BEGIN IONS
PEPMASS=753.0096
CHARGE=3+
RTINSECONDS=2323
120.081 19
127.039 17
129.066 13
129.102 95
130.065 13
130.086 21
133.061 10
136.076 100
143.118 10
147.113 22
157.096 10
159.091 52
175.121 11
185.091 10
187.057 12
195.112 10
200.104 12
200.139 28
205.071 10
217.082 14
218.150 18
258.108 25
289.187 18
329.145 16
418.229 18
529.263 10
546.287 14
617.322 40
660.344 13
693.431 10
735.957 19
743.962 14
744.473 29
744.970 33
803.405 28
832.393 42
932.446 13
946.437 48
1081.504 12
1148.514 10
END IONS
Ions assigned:
ion	m/z
y1	147.113
y2	218.150
y3	289.187
y4	418.229
y5	546.287
y6	617.322
y7	803.405
y8	932.446
y10	1148.514
b5	660.344
b7	832.393
b8	946.437
y1-H2O	129.102
y1-NH3	130.086
y5-NH3	529.263
a2	200.139
int(AQ)	200.104
int(SE)	217.082
int(QE)	258.108
int(AQE)	329.145
imm F	120.081
imm Y	136.076
imm W	159.091
Leading candidate: NIRFEGDNYSEEWAQEAAK
P(correct): 0.99
Also possible: nothing close
PTMs: none
Theoretical neutral mass: 2256.0083 Da
Precursor mass error: -0.6 ppm
Bonds covered: 12 of 18
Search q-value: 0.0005
Precursor neutral mass: 2256.007 Da

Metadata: The sample was digested using trypsin. Fragmentation was carried out by HCD, with Q Exactive as the instrument.